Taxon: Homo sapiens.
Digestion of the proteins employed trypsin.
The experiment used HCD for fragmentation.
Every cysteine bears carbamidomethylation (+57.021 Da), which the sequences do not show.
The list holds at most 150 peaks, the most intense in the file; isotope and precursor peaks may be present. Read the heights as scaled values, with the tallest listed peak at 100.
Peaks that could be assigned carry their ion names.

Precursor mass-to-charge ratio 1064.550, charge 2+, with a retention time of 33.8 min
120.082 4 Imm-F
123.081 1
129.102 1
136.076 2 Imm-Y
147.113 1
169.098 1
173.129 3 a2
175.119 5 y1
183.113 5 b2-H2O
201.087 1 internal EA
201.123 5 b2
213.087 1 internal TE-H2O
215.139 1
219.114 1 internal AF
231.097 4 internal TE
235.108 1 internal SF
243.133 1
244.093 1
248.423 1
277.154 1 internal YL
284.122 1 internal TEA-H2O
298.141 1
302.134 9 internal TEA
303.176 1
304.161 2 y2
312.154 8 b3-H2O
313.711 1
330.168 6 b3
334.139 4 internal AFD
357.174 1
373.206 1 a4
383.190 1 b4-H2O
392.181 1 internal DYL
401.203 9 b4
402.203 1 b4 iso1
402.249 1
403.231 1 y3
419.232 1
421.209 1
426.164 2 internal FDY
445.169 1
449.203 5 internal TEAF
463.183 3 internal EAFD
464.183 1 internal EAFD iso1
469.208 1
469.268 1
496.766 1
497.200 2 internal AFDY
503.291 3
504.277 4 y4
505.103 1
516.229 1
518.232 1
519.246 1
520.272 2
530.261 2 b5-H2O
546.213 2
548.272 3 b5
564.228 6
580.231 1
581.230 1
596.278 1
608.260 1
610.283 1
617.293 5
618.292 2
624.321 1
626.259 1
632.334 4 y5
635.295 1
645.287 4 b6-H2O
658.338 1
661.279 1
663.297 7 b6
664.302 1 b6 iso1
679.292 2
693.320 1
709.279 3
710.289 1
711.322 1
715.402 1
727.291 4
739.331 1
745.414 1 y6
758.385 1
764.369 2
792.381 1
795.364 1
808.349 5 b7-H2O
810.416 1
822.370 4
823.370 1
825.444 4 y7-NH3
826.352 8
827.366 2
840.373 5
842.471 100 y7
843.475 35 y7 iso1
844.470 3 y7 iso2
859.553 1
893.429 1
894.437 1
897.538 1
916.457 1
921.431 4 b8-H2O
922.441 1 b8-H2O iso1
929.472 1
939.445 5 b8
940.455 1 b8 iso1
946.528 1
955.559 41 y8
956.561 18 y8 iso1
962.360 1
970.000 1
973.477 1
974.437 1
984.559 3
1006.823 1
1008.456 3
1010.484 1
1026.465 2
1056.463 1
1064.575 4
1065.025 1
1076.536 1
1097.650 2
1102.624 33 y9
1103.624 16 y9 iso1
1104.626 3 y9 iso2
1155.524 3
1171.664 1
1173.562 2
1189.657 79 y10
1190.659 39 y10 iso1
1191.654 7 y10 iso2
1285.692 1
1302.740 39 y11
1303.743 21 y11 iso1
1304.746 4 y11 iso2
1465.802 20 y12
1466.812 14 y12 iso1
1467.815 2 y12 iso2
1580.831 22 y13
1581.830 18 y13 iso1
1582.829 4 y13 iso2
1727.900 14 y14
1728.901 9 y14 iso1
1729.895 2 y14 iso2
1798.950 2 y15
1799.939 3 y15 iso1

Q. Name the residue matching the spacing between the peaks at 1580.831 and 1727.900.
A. Observed 147.069, residue mass 147.068, matched to phenylalanine (F).

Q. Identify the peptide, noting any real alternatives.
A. VTEAFDYLSFLPLQTVQ[+0.9840]R
How sure: very high